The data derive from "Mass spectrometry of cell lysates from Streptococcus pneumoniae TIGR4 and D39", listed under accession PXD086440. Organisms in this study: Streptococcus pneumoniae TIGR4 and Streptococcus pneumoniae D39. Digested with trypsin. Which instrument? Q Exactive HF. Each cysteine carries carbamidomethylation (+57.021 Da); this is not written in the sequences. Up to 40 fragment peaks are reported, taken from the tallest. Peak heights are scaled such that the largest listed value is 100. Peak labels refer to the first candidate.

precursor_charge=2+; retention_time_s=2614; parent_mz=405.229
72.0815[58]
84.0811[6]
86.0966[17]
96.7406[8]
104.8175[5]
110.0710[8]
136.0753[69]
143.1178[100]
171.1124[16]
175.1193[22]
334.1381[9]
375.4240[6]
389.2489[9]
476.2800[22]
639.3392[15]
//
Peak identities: 143.1178 -> a2; 136.0753 -> immonium Y; 72.0815 -> immonium V; 476.2800 -> y4; 175.1193 -> y1; 86.0966 -> immonium L/I; 171.1124 -> b2; 639.3392 -> y5; 389.2489 -> y3
Plausible peptides:
* AVYSTIR (very strong, 98%)
Modifications: none
Elemental formula: C36H60N10O11
Matched intensity: 88%
Backbone bonds with an ion: 4 of 6
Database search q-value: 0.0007
Protein: Phosphate acyltransferase (plsX, Q04N31)
Residues the ladder does not order: A1-V2, T5-I6